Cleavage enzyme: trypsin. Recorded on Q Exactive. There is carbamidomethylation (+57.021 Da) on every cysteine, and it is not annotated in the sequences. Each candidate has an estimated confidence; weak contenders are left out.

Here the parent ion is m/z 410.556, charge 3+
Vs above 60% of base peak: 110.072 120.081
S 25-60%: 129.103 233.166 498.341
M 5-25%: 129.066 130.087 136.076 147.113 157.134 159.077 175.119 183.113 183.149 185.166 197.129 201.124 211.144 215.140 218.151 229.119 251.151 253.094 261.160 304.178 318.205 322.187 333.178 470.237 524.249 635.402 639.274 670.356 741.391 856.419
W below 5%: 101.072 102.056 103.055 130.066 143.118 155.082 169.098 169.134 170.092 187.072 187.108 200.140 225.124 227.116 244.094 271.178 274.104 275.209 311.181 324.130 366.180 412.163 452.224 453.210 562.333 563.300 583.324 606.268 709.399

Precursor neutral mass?
The calculation (m/z − 1.00728) × 3 returns 1228.646 Da.

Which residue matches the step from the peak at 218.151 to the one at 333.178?
Peak-to-peak difference 115.027; matches aspartate (D), residue mass 115.027.

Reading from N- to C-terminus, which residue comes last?
Lysine, K.

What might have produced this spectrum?
IFLDASIHDAK (0.99)

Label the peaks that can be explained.
F immonium	120.08
H immonium	110.07
a2	233.17
y1-H2O	129.10
internal-HD	253.09
y4	470.24
y1	147.11
y8	856.42
y1-NH3	130.09
internal-LD	229.12
y2	218.15
y2-NH3	201.12
b2	261.16
y7	741.39
y6	670.36
y3	333.18
internal-IH	251.15
internal-AS	159.08
y4-NH3	453.21
y5	583.32
internal-IHD	366.18
y2-H2O	200.14
y4-H2O	452.22
internal-HDA	324.13
internal-DA	187.07
internal-DAS	274.10

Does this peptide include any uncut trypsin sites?
Count: 0.